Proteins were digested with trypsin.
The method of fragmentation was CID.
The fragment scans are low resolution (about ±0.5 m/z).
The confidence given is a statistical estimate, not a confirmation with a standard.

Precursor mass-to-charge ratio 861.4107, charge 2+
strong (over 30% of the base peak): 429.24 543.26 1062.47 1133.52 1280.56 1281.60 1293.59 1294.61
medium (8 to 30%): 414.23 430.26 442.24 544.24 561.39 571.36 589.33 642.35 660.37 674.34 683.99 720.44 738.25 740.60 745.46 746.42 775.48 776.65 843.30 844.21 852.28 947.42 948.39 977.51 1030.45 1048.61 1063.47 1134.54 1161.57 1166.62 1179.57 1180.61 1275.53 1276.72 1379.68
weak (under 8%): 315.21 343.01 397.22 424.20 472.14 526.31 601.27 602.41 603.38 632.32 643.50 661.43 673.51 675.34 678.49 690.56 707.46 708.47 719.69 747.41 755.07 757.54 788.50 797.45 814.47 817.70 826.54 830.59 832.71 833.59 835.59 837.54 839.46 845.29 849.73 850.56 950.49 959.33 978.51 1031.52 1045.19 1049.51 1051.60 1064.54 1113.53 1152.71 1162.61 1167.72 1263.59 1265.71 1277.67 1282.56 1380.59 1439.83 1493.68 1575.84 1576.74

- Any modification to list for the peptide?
  No, none.

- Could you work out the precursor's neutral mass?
  Neutral mass: 1720.807 Da; formula: (m/z − 1.00728) × 2.

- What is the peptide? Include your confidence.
  - TGALVFADSDAMNPNAK [0.99]

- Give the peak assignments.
  414.23	a_5
424.20	b_5-H2O
429.24	y_4
430.26	y_4 isotope
442.24	b_5
526.31	y_5-NH3
543.26	y_5
544.24	y_5 isotope
561.39	a_6
571.36	b_6-H2O
589.33	b_6
642.35	b_7-H2O
643.50	b_7-H2O isotope
660.37	b_7
661.43	b_7 isotope
674.34	y_6
675.34	y_6 isotope
745.46	y_7
746.42	y_7 isotope
757.54	b_8-H2O
775.48	b_8
776.65	b_8 isotope
843.30	y_8-NH3
852.28	precursor-H2O(2+)
947.42	y_9
948.39	y_9 isotope
977.51	b_10
978.51	b_10 isotope
1030.45	b_11-H2O
1031.52	b_11-H2O isotope
1048.61	b_11
1049.51	b_11 isotope
1062.47	y_10
1063.47	y_10 isotope
1133.52	y_11
1134.54	y_11 isotope
1161.57	b_12-H2O
1162.61	b_12-H2O isotope
1179.57	b_12
1180.61	b_12 isotope
1263.59	y_12-NH3
1275.53	b_13-H2O
1280.56	y_12
1281.60	y_12 isotope
1293.59	b_13
1294.61	b_13 isotope
1379.68	y_13
1380.59	y_13 isotope
1575.84	b_16
1576.74	b_16 isotope

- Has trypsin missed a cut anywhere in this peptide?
  No missed sites.

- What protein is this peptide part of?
  TrkA-N domain-containing protein (SAMN02745229_03373, A0A1M6CPB6, Butyrivibrio fibrisolvens), residues 177 to 193.

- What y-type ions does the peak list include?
  y4, y5, y6, y7, y9, y10, y11, y12 and y13.

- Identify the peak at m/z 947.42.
  The peak at m/z 947.42 is y_9: the last 9 residues (SDAMNPNAK), charge 1+.